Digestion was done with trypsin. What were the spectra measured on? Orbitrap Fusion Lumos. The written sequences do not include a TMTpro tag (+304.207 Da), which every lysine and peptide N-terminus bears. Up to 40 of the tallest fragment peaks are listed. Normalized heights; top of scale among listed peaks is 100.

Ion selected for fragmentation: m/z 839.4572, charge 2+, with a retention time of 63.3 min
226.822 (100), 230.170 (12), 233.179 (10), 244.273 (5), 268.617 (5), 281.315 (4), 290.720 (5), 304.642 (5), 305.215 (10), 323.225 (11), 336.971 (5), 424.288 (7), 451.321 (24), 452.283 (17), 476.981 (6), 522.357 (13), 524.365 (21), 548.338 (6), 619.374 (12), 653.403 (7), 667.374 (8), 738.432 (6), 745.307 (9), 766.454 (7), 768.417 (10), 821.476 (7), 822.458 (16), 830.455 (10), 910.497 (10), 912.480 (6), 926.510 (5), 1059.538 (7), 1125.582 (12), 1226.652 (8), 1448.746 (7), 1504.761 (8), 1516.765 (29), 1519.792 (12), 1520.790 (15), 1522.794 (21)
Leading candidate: FTNTSGFAN[Ammonia-loss]K (prob. 75%)
Peak assignments:
y1	451.321
y2	548.338
y3	619.374
y4	766.454
y6	910.497
y8	1125.582
y9	1226.652
b1	452.283
b3	667.374
b4	768.417
b6	912.480
b7	1059.538
a1	424.288
precursor-H2O^2	830.455
whole tag	305.215